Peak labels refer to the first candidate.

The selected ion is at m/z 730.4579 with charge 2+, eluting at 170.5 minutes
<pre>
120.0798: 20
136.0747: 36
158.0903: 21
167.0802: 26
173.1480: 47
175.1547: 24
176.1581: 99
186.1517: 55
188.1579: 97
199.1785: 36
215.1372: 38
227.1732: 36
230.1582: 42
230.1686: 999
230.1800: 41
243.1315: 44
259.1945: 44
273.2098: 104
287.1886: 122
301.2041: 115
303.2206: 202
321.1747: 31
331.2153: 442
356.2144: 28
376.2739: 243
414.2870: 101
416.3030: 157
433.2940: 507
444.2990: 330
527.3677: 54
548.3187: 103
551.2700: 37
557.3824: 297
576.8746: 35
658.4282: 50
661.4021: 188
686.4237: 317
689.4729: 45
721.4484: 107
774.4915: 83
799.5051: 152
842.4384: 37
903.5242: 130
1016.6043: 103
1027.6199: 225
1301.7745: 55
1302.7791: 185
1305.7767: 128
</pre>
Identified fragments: {"199.1785": "int(LL-CO)", "215.1372": "int(LE-CO)", "227.1732": "int(LL)", "230.1686": "whole tag", "243.1315": "int(LE)", "303.2206": "a1", "331.2153": "b1", "356.2144": "int(LLE)", "376.2739": "y1", "416.3030": "a2", "433.2940": "y2", "444.2990": "b2", "548.3187": "y3", "557.3824": "b3", "658.4282": "a4", "661.4021": "y4", "686.4237": "b4", "721.4484": "prec-H2O^2+", "774.4915": "y5", "799.5051": "b5", "903.5242": "y6", "1016.6043": "y7", "1027.6199": "b7"}
Match: [TMT6plex]-TLLEILDGK[TMT6plex], high, 99%
Modified residues: a TMT 6/10/11-plex tag on the N-terminus and a TMT 6/10/11-plex tag on K9
Formula: C61[13C]8H120N12[15N]2O19
Error: -3.5 ppm
Cleavages seen: 8 of 8
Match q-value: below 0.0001
Precursor neutral mass: 1458.901 Da

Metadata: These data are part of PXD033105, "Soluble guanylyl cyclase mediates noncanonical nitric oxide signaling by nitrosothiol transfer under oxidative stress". The study's record names Mus musculus and Rattus norvegicus. Protein digestion was performed with trypsin. Note that the instrument was Q Exactive HF.